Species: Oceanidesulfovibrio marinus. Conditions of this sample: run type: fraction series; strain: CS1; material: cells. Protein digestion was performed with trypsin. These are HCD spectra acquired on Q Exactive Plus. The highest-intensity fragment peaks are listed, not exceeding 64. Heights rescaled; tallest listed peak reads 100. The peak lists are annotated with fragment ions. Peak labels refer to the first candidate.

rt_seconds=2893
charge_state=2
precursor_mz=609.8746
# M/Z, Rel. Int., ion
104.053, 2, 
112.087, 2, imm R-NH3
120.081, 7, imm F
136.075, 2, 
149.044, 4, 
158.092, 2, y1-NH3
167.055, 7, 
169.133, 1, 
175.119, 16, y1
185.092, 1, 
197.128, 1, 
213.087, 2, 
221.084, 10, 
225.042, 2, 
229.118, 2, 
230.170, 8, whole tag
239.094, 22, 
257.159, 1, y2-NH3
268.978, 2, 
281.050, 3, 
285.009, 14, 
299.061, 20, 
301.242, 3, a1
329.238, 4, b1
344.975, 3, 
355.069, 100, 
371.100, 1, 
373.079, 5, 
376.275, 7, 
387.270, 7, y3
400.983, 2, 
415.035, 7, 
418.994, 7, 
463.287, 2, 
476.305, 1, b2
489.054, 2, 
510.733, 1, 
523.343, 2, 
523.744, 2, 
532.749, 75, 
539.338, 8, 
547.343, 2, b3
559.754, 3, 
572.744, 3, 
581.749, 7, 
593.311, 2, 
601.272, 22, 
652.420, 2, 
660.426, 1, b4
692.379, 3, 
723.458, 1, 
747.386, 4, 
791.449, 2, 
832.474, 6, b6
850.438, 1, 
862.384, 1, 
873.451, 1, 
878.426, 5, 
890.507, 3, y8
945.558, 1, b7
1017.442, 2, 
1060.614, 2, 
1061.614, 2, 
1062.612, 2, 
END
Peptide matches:
1) (tmt)-VFAIGDIVR | 0.85
Molecular formula: C54[13C]4H96N13[15N]O14
Theoretical neutral mass: 1217.7335 Da
Precursor mass error: +0.9 ppm
Matched intensity: 15%
Backbone bonds with an ion: 7 of 8
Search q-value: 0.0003
Residues the ladder does not order: G5-D6